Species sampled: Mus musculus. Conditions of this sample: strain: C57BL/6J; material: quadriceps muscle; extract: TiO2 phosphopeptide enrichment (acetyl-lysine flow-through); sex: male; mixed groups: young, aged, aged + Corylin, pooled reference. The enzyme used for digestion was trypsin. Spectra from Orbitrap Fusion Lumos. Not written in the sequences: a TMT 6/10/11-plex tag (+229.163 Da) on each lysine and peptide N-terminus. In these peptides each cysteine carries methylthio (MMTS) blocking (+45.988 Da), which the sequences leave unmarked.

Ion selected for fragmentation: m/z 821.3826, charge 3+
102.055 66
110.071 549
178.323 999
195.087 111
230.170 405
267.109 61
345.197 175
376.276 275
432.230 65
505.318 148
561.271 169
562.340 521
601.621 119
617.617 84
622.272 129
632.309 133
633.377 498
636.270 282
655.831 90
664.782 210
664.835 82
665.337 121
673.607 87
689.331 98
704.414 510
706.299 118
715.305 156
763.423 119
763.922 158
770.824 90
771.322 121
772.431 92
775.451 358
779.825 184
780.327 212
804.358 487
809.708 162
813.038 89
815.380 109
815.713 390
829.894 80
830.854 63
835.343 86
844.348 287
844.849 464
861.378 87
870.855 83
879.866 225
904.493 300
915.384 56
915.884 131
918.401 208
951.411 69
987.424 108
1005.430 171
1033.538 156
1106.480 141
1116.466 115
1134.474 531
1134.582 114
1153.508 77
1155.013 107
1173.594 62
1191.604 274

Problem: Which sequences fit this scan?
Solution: DSEAGDGGSEHGTEEAAAGEK
Probability correct: 0.99

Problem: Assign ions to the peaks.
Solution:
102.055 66 Imm-E
110.071 549 Imm-H
178.323 999 ?
195.087 111 internal-HG
230.170 405 cleaved tag
267.109 61 internal-EH
345.197 175 b1
376.276 275 y1
432.230 65 b2
505.318 148 y2
561.271 169 b3
562.340 521 y3
601.621 119 ?
617.617 84 ?
622.272 129 ?
632.309 133 b4
633.377 498 y4
636.270 282 b11²⁺
655.831 90 y11-H2O²⁺
664.782 210 b12²⁺
664.835 82 y11²⁺
665.337 121 y11²⁺+i
673.607 87 ?
689.331 98 b5
704.414 510 y5
706.299 118 b13-H2O²⁺
715.305 156 b13²⁺
763.423 119 ?
763.922 158 ?
770.824 90 b14-H2O²⁺
771.322 121 b14-H2O²⁺+i
772.431 92 ?
775.451 358 y6
779.825 184 b14²⁺
780.327 212 b14²⁺+i
804.358 487 b6
809.708 162 ?
813.038 89 ?
815.380 109 parent-H2O³⁺
815.713 390 parent-NH3³⁺
829.894 80 y15²⁺
830.854 63 ?
835.343 86 b15-H2O²⁺
844.348 287 b15²⁺
844.849 464 b15²⁺+i
861.378 87 b7
870.855 83 b16-H2O²⁺
879.866 225 b16²⁺
904.493 300 y7
915.384 56 b17²⁺
915.884 131 ?
918.401 208 b8
951.411 69 ?
987.424 108 b9-H2O
1005.430 171 b9
1033.538 156 y8
1106.480 141 a10
1116.466 115 b10-H2O
1134.474 531 b10
1134.582 114 y9
1153.508 77 ?
1155.013 107 ?
1173.594 62 y10-H2O
1191.604 274 y10